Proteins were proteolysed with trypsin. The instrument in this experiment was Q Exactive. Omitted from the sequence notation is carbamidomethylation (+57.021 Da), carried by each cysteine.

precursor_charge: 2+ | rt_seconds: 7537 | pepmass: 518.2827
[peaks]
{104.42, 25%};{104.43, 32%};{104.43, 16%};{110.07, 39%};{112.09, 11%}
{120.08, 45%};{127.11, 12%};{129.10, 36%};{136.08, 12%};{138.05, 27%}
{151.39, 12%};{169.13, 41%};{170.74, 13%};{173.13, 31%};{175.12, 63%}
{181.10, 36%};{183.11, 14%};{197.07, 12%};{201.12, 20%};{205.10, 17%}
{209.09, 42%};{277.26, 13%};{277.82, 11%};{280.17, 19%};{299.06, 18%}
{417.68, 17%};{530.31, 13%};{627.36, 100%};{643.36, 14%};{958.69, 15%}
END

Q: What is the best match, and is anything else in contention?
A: (-17.03)-QPVTPNQLR
Certainty: almost certain

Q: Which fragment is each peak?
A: 627.36: y5+, 175.12: y1+, 209.09: b2+, 181.10: a2+, 280.17: a3+, 530.31: y4+, 112.09: Imm-R-NH3

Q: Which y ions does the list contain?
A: y1, y4 and y5.

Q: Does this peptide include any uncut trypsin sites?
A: Zero missed sites.

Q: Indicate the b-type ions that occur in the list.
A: b2.

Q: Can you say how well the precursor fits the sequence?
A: Referenced to the computed m/z of 518.2827, the error is 0.0 ppm.